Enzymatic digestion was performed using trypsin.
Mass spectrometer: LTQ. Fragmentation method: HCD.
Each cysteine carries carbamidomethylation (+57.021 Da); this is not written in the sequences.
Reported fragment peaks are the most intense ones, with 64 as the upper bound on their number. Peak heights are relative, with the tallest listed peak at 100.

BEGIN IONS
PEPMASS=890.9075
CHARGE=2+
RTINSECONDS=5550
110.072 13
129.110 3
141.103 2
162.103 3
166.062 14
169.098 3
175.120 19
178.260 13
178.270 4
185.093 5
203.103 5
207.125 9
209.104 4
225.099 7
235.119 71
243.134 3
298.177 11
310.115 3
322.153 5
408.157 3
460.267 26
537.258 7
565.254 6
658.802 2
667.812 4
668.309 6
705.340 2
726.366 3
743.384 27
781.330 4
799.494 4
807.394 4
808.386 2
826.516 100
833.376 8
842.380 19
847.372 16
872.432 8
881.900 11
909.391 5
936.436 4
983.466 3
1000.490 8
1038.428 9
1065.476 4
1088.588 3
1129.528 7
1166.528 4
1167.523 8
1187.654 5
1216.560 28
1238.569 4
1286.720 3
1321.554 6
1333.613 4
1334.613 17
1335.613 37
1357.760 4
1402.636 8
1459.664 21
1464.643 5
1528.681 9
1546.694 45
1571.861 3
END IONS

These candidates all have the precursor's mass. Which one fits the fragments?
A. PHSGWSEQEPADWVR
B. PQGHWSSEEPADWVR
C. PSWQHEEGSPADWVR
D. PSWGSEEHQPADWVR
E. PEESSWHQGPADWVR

Option A: PHSGWSEQEPADWVR.

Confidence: 0.99
Labelled peaks: 175.120 y1; 460.267 y3; 743.384 y6; 872.432 y7; 1000.490 y8; 1129.528 y9; 1216.560 y10; 1402.636 y11; 1459.664 y12; 1546.694 y13; 842.380 y14^2+; 235.119 b2; 322.153 b3; 565.254 b5; 781.330 b7; 909.391 b8; 1038.428 b9; 1321.554 b12; 726.366 y6-NH3; 983.466 y8-NH3; 1528.681 y13-H2O; 833.376 y14-H2O^2+; 207.125 a2; 537.258 a5; 881.900 prec-H2O^2+; 141.103 int PA-CO; 169.098 int PA; 225.099 int HS; 110.072 imm H